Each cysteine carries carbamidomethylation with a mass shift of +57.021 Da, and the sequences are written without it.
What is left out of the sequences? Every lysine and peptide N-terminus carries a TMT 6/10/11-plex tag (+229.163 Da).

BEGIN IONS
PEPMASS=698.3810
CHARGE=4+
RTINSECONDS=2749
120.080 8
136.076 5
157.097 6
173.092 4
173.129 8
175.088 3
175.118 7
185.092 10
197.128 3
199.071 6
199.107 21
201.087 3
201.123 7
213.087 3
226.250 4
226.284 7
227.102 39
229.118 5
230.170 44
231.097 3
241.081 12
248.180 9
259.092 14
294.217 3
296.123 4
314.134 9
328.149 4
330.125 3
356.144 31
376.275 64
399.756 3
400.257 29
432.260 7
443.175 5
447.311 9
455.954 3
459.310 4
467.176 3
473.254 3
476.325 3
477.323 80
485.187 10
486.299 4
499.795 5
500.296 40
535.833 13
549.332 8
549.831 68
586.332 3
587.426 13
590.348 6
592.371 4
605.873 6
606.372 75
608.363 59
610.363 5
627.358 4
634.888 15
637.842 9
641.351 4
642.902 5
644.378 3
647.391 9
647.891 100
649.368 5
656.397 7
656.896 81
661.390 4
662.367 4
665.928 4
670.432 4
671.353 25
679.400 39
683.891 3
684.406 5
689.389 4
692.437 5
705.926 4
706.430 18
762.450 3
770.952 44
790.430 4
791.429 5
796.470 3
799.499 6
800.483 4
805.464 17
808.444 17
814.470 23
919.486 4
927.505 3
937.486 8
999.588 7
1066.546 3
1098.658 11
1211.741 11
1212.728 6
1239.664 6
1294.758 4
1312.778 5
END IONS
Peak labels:
y1 +K: 376.28
y2 +T: 477.32
y3 +M: 608.36
y4 +A: 679.40
y5 +E: 808.44
y6 +E: 937.49
b1 +K: 587.43
b1^2+: 294.22
b3 +PD: 799.50
b3^2+: 400.26
b5 +AE: 999.59
b5^2+: 500.30
b6 +V: 1098.66
b6^2+: 549.83
b7 +L: 1211.74
b7^2+: 606.37
b8 +T: 1312.78
b8^2+: 656.90
b9^2+ +V: 706.43
b10^2+ +E: 770.95
b11^2+ +S: 814.47
y2-H2O: 459.31
y3-H2O: 590.35
y4-H2O: 661.39
y4-NH3: 662.37
y5-H2O: 790.43
b8-H2O^2+: 647.89
b11-H2O^2+: 805.46
SP-CO internal: 157.10
AE-CO internal: 173.09
TV-CO internal: 173.13
SP internal: 185.09
PE-CO internal: 199.11
AE internal: 201.09
TV internal: 201.12
PD internal: 213.09
PE internal: 227.10
EV internal: 229.12
EE-CO internal: 231.10
EE-H2O internal: 241.08
EE internal: 259.09
ESP-H2O internal: 296.12
ESP internal: 314.13
PEE internal: 356.14
ESPE internal: 443.18
PEEE internal: 485.19
whole tag: 230.17
Candidates: {"KPDAEVLTVESPEEEAMTK": 0.99}
Explained intensity: 79%; Protein: Protein AHNAK2 (AHNAK2, Q8IVF2); Protein's organism: Homo sapiens; Residues the ladder does not order: P2-D3, A4-E5, P12-E13

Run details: The biological material was derived from Homo sapiens. Sample details: strain: SaOS-2; material: osteosarcoma cells; tmt mix: MST4 overexpression and empty vector control, three replicates each. The peptides result from digestion with trypsin. For these measurements the instrument was Orbitrap Fusion and fragmentation was done by HCD.